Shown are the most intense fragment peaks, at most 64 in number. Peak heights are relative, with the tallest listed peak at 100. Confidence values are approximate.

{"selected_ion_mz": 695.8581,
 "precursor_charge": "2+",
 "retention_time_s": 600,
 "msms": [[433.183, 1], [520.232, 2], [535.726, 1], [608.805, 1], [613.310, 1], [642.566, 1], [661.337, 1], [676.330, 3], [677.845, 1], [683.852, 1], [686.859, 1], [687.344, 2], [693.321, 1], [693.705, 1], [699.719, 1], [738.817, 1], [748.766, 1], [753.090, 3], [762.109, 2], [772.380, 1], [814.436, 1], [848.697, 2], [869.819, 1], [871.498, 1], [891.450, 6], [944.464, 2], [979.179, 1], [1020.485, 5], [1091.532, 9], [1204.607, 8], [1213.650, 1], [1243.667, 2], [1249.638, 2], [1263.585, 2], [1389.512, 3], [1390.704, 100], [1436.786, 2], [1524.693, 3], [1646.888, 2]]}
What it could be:
1. SVIAEKSRSPSTE (confidence 99%)
Formula: C57H99N17O23 | Monoisotopic mass: 1389.7100 Da | Explained intensity: 77% | Bonds covered: 8 of 12 | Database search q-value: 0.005 | Organism: Rattus norvegicus | Observed mass: 1389.702 Da | Stretches of unproven order: S1-V2, K6-S7, P10-T12
Labelled peaks:
- 433.183: y4
- 520.232: y5
- 613.310: b12-H2O++
- 676.330: y6
- 686.859: prec-H2O++
- 687.344: prec-NH3++
- 871.498: b8
- 891.450: y8
- 1020.485: y9
- 1091.532: y10
- 1204.607: y11
- 1243.667: b12
- 1390.704: prec

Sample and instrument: This one is from Rattus norvegicus. Conditions of this sample: material: striatal slice releasate; extract: C18 microbead capture. Digestion protocol: none (no protease). Instrument = timsTOF Pro 2.